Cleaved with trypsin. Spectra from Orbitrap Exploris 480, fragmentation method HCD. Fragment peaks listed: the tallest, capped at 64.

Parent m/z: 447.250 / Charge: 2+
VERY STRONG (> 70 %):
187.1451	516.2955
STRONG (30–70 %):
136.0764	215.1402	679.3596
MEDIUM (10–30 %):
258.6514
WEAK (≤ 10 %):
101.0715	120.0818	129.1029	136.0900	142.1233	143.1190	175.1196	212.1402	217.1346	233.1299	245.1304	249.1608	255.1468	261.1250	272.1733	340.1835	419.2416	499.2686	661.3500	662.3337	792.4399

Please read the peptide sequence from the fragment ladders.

The precursor's neutral mass is 892.485 Da, given m/z 447.250 and charge 2+.

The y ions, taken from the C-terminus, build up from water plus a proton (19.018):
y1 175.1196: +156.1018 = R
y2 272.1733: +97.0537 = P
y3 419.2416: +147.0683 = F
y4 516.2955: +97.0539 = P
y5 679.3596: +163.0641 = Y
y6 792.4399: +113.0803 = L/I
How far from the last y ion to MH+? 101.05 = T

TLYPFPR is the matched peptide, and its calculated mass is 892.481 Da. The ladders do not distinguish L from I.

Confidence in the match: very high, 99%
Fragment matches: 516.2955 = y4+, 187.1451 = a2+, 679.3596 = y5+, 136.0764 = Y immonium, 215.1402 = b2+, 258.6514 = y4++, 255.1468 = y2-NH3+, 272.1733 = y2+, 419.2416 = y3+, 340.1835 = y5++, 662.3337 = y5-NH3+, 175.1196 = y1+, 217.1346 = PF-CO internal, 120.0818 = F immonium, 499.2686 = y4-NH3+, 261.1250 = YP internal, 233.1299 = YP-CO internal, 792.4399 = y6+, 245.1304 = PF internal